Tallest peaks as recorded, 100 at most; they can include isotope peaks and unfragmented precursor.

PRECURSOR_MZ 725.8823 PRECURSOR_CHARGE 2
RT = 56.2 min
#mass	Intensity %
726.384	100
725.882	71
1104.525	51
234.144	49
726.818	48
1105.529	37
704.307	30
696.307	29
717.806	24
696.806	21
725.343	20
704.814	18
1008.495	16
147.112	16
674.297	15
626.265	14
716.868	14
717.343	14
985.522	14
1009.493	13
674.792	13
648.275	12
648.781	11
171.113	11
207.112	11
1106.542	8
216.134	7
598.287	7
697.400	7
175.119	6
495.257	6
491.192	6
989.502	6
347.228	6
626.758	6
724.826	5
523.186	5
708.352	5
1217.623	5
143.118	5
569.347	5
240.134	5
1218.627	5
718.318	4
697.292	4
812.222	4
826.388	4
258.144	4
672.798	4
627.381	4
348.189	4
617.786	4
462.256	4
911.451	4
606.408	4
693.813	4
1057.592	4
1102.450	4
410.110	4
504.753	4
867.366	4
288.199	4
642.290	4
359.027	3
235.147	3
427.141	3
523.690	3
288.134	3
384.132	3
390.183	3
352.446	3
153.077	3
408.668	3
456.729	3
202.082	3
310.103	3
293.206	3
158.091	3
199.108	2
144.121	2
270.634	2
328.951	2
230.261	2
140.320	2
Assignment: RLEGIQYEDISK
Probability: 98%
Modified residues: none
Precursor mass error: +2.5 ppm
Intensity explained: 44%
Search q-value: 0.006
Measured neutral mass: 1449.750 Da
Stretches of unproven order: R1-I5, Y7-E8
Assignments: {"726.384": "precursor++ 13C", "725.882": "precursor++", "1104.525": "b9+", "234.144": "y2+", "1105.529": "b9+ 13C", "147.112": "y1+", "716.868": "precursor-H2O++", "1106.542": "b9+ 13C2", "216.134": "y2-H2O+", "697.400": "b6+", "495.257": "b8++", "989.502": "b8+", "347.228": "y3+", "1217.623": "b10+", "569.347": "b5+", "1218.627": "b10+ 13C", "462.256": "y4+", "235.147": "y2+ 13C"}

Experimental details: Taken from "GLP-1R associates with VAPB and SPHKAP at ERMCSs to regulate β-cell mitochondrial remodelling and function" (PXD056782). Species: Rattus norvegicus. Recorded for this sample: material: beta cell line (insulinoma cells); extract: anti-FLAG co-immunoprecipitate, on-bead tryptic digest. The enzyme used for digestion was trypsin. MS/MS on Q Exactive, fragmentation by HCD.